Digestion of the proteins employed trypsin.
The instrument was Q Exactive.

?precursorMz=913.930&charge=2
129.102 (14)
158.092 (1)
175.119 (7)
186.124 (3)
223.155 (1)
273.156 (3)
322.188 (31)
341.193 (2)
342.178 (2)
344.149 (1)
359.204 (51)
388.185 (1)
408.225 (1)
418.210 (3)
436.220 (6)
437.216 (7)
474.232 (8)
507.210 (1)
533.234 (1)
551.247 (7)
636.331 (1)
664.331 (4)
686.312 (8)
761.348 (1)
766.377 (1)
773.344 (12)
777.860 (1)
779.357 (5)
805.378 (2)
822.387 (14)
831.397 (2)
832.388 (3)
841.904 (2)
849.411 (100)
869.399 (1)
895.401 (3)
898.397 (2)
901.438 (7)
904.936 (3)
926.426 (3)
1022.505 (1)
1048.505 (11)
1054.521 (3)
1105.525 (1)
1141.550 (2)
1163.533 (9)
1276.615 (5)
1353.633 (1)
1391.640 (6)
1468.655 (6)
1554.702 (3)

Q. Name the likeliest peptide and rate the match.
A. SGKYDLDFKSPDDPSR
ID confidence: 99%
Alternative assignments: none

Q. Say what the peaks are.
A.
- 158.092: y1-NH3
- 175.119: y1
- 186.124: int(GK)
- 273.156: b3
- 341.193: y3-H2O
- 342.178: y3-NH3
- 359.204: y3
- 408.225: a4
- 418.210: b4-H2O
- 436.220: b4
- 474.232: y4
- 507.210: int(YDLD)
- 533.234: b5-H2O
- 551.247: b5
- 636.331: a6
- 664.331: b6
- 686.312: y6
- 761.348: b7-H2O
- 773.344: y7
- 777.860: y13²⁺
- 779.357: b7
- 841.904: y14²⁺
- 901.438: y8
- 926.426: b8
- 1048.505: y9
- 1054.521: b9
- 1141.550: b10
- 1163.533: y10
- 1276.615: y11
- 1353.633: b12
- 1391.640: y12
- 1468.655: b13
- 1554.702: y13

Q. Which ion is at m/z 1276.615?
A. That peak, m/z 1276.615, is y11: the last 11 residues (LDFKSPDDPSR), charge 1+.

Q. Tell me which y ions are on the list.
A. y1, y3, y4, y6, y7, y8, y9, y10, y11, y12, y13 and y14.